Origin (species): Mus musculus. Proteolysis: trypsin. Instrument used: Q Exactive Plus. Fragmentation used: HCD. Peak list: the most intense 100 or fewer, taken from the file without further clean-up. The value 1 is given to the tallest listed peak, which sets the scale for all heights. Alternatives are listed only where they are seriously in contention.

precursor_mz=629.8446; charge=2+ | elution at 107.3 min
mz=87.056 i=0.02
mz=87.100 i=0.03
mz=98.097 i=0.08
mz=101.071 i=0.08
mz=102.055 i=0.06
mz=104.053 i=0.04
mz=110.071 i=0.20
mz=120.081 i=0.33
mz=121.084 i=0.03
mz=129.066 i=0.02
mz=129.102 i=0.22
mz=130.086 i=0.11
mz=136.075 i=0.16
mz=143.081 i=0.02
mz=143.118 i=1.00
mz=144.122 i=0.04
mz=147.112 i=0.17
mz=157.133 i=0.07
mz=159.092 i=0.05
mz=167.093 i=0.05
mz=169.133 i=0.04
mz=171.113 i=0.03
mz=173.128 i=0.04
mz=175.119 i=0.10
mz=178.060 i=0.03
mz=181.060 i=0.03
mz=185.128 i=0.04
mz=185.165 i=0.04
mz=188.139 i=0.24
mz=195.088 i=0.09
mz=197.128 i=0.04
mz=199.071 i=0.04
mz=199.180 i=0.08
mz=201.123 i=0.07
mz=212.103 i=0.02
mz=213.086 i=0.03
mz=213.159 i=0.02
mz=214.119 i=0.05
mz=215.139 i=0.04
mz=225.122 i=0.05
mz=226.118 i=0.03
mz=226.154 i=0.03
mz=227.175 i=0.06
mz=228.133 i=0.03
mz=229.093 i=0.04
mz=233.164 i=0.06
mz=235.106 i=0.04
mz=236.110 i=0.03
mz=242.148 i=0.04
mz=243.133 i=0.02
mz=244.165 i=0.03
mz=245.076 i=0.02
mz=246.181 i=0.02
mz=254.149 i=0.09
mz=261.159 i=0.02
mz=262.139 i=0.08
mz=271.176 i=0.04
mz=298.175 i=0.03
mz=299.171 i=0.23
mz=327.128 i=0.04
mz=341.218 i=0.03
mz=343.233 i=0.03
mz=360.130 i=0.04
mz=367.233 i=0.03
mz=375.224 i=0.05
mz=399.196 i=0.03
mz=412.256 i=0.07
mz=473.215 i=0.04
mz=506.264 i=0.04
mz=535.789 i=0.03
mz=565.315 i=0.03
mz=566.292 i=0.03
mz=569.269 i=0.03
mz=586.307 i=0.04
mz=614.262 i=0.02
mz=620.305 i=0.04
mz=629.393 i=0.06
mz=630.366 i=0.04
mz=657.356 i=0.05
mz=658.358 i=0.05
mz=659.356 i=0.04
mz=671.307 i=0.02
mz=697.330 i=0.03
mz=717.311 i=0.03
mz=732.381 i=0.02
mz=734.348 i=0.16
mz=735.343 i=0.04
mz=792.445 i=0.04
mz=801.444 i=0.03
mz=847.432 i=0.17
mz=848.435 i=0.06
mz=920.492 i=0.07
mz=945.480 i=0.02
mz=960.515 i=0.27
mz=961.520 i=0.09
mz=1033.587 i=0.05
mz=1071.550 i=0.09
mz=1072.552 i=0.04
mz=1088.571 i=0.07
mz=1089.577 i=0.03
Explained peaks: [(147.112, "y1+ +K"), (262.139, "y2+ +D"), (375.224, "y3+ +L"), (506.264, "y4+ +M"), (620.305, "y5+ +N"), (734.348, "y6+ +N"), (847.432, "y7+ +I"), (960.515, "y8+ +L"), (1088.571, "y9+ +Q"), (171.113, "b1+ +[+57.0215]-I"), (299.171, "b2+ +Q"), (412.256, "b3+ +L"), (129.102, "y1-H2O+"), (130.086, "y1-NH3+"), (1071.550, "y9-NH3+"), (535.789, "y9-H2O++"), (143.118, "a1+"), (271.176, "a2+"), (199.180, "internal LI-CO"), (227.175, "internal LI"), (228.133, "internal IN"), (229.093, "internal NN"), (242.148, "internal QL"), (341.218, "internal LIN"), (360.130, "internal NNM"), (473.215, "internal INNM"), (87.056, "Imm-N"), (101.071, "Imm-Q"), (104.053, "Imm-M"), (144.122, "a1+ iso1"), (848.435, "y7+ iso1"), (961.520, "y8+ iso1"), (1072.552, "y9-NH3+ iso1"), (1089.577, "y9+ iso1")]
Possible peptides:
1. [+57.0215]-IQLINNMLDK (high, 90%)
Modified residues: carbamidomethylation on the N-terminus
Share of listed intensity explained: 52%
Protein match: Phosphoglycerate kinase 1 (Pgk1, P09411)
Residues: 221-230
Neutral mass: 1257.675 Da